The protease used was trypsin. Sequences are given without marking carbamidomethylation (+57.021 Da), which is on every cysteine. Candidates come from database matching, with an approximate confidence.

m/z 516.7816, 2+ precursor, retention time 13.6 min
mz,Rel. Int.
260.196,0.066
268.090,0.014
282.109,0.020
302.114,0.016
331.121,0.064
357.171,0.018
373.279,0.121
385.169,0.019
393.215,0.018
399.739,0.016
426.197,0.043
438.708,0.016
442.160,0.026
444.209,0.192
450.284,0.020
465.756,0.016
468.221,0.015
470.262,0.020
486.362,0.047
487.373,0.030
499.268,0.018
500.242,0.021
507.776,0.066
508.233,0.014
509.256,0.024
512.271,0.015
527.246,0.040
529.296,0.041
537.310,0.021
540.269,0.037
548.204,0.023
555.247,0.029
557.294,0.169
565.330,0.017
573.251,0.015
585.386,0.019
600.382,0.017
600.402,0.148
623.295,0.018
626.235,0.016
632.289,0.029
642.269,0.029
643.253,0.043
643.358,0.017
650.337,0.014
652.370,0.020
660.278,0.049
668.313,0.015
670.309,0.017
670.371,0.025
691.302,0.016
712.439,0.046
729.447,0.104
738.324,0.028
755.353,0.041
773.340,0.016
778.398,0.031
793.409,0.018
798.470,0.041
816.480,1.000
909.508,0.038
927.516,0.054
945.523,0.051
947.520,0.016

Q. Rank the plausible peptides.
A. SESENLLIK
Confidence: firm
Could also be: none

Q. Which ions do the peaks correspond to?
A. y(2) 260.196, y(3) 373.279, y(4) 486.362, y(5) 600.402, y(6) 729.447, y(7) 816.480, y(8) 945.523, b(6) 660.278, y(7)-H2O 798.470, y(7)-H2O 2+ 399.739, y(8)-H2O 927.516, b(6)-H2O 642.269, b(6)-NH3 643.253, b(7)-H2O 755.353, a(6) 632.289, precursor-H2O 2+ 507.776, internal-SEN 331.121, internal-SENL 444.209, internal-ENLL 470.262

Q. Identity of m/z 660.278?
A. m/z 660.278 is assigned as b(6), that is, the first 6 residues (SESENL), charge 1+.